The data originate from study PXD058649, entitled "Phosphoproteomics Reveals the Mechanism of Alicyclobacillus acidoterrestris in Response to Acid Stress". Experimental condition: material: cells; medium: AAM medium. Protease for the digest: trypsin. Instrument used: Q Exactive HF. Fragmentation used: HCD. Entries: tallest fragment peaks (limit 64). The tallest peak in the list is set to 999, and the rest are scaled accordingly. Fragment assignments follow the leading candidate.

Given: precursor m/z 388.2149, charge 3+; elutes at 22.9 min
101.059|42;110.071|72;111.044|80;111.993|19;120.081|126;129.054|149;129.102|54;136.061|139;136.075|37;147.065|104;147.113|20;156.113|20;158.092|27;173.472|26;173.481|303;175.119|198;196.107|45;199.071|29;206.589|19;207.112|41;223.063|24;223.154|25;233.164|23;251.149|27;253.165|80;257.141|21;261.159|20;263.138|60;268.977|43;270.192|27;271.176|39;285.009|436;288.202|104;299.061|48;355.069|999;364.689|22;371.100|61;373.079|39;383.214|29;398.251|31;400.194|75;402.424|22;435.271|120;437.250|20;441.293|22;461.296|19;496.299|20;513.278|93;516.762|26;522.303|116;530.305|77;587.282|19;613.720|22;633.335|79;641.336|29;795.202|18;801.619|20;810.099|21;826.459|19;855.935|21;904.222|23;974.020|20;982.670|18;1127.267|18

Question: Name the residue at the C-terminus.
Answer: Arginine, i.e. R.

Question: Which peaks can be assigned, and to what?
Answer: y1 +R (175.12), y2 +I (288.20), y3 +F (435.27), y4 +S (522.30), b2 +IR (270.19), b3 +Q (398.25), b4 +D (513.28), b4^2 (257.14), b5 +Q (641.34), b6^2 +S (364.69), y1-NH3 (158.09), y2-NH3 (271.18), y5-NH3 (633.34), y8-NH3^2 (516.76), b2-NH3 (253.17), internal RQD (400.19), immonium F (120.08)

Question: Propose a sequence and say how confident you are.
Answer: IRQDQSFIR
Reliability: near certain

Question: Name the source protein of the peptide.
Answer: CBS domain-containing protein (K1I37_11725, T0BFA8), residues 97 to 105.